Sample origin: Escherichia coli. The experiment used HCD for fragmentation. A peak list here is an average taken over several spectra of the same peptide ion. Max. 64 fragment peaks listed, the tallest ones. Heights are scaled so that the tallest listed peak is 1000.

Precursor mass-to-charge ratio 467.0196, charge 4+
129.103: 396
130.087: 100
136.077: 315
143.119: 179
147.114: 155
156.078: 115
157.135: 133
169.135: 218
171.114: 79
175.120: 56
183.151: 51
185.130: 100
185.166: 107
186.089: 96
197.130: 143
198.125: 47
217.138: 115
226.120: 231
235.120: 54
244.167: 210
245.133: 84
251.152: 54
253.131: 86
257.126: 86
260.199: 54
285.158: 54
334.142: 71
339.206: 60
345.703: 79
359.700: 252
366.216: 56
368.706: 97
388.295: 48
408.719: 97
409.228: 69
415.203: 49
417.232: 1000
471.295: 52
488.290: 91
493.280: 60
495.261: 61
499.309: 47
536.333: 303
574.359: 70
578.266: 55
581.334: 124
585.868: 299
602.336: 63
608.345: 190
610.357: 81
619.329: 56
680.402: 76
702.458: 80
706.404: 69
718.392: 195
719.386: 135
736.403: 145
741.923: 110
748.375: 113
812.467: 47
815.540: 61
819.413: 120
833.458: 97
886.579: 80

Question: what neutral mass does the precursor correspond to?
1864.049 Da, i.e. (m/z − 1.00728) × 4.

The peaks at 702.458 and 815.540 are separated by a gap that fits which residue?
The match is leucine or isoleucine (L/I): gap 113.082, residue mass 113.084.

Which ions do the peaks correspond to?
147.114 y(1) +K | 260.199 y(2) +I | 388.295 y(3) +K | 574.359 y(5) +AD | 702.458 y(6) +K | 815.540 y(7) +L | 886.579 y(8) +A | 536.333 y(10)++ +GQ | 585.868 y(11)++ +V | 245.133 b(2) +IM | 129.103 y(1)-H2O | 130.087 y(1)-NH3 | 499.309 y(9)-NH3++ | 415.203 b(4)-H2O | 578.266 b(5)-H2O | 217.138 a(2) | 257.126 GQA internal | 285.158 VGQ internal | 136.077 immonium Y

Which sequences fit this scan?
IMTSYVVGQALKADKIK
Reliability: near certain, 99%

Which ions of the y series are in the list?
y1, y2, y3, y5, y6, y7, y8, y10 and y11.

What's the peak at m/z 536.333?
m/z 536.333: y(10)++, the last 10 residues (GQALKADKIK), charge 2+.

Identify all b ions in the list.
b2.

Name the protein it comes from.
D-alanyl-D-alanine carboxypeptidase DacC (dacC, P08506), residues 70 to 86.